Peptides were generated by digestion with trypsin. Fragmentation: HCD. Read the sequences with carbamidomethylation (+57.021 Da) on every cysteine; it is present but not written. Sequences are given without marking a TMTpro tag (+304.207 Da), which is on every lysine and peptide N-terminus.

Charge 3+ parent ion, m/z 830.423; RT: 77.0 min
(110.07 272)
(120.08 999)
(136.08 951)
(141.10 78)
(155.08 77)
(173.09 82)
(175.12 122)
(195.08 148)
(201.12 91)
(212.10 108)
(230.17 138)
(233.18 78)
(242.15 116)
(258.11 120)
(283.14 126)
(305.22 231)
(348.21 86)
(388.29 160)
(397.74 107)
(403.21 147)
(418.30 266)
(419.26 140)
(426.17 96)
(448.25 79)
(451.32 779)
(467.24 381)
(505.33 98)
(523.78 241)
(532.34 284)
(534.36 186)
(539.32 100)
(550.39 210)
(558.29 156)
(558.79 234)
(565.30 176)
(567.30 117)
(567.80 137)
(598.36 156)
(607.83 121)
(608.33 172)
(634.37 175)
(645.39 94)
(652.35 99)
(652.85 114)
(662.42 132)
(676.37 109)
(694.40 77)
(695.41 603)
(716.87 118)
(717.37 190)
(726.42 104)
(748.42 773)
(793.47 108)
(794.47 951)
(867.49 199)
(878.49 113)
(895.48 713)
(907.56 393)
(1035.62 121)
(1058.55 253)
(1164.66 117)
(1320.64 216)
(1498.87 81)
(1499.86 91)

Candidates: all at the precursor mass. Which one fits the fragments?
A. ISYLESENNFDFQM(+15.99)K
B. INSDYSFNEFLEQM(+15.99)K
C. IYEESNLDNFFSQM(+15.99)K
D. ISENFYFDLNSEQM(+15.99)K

D, that is, ISENFYFDLNSEQM(+15.99)K. The b and y ions that match come to 5 for A, 5 for B, 4 for C and 10 for D.

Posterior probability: 99%
Fragment ions: 120.08 imm. F; 136.08 imm. Y; 305.22 tag ion; 418.30 b_1; 426.17 internal-YFD; 451.32 y_1; 505.33 b_2; 534.36 y_2-CH4SO; 598.36 y_2; 634.37 b_3; 662.42 y_3-CH4SO; 726.42 y_3; 748.42 b_4; 867.49 a_5; 878.49 y_5-CH4SO; 895.48 b_5; 1058.55 b_6; 1320.64 b_8